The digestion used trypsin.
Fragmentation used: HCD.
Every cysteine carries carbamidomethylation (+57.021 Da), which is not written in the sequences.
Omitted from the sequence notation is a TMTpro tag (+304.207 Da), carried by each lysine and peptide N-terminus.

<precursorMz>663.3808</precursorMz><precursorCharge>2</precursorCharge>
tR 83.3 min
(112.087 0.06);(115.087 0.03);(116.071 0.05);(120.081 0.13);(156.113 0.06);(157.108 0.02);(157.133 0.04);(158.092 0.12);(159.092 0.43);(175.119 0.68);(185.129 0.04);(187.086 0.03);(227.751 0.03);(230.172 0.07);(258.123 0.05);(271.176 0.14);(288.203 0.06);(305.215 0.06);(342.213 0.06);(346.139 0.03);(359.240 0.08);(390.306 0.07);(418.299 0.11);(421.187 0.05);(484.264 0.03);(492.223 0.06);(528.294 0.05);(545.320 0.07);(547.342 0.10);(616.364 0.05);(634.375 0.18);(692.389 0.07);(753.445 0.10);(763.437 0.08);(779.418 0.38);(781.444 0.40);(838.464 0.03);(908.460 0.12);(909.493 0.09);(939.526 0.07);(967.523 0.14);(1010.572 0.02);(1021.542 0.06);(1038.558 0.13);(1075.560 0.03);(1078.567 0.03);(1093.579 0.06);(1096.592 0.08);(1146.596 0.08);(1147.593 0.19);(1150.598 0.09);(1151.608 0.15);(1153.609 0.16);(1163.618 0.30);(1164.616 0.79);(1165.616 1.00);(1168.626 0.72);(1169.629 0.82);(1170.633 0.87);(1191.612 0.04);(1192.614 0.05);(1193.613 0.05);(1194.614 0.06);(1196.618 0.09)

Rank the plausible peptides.
LESFWALR, firm

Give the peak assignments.
imm R-NH3 112.09
imm F 120.08
y1-H2O 157.11
y1-NH3 158.09
imm W 159.09
y1 175.12
y2-NH3 271.18
y2 288.20
intact tag 305.22
y3-NH3 342.21
y3 359.24
a1 390.31
b1 418.30
SFW internal 421.19
SFWA internal 492.22
y4-NH3 528.29
y4 545.32
b2 547.34
b3-H2O 616.36
b3 634.38
y5 692.39
a4 753.45
b4-H2O 763.44
y6 779.42
b4 781.44
y7 908.46
a5 939.53
b5 967.52
b6 1038.56

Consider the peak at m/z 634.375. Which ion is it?
The peak at m/z 634.375 is the ion b3, which here means the first 3 residues (LES), charge 1+.

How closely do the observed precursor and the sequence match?
Error +0.5 ppm vs. calculated m/z 663.3805.

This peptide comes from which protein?
Serine/threonine-protein kinase 11-interacting protein (STK11IP, Q8N1F8), residues 1043 to 1050.

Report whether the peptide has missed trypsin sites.
It has none.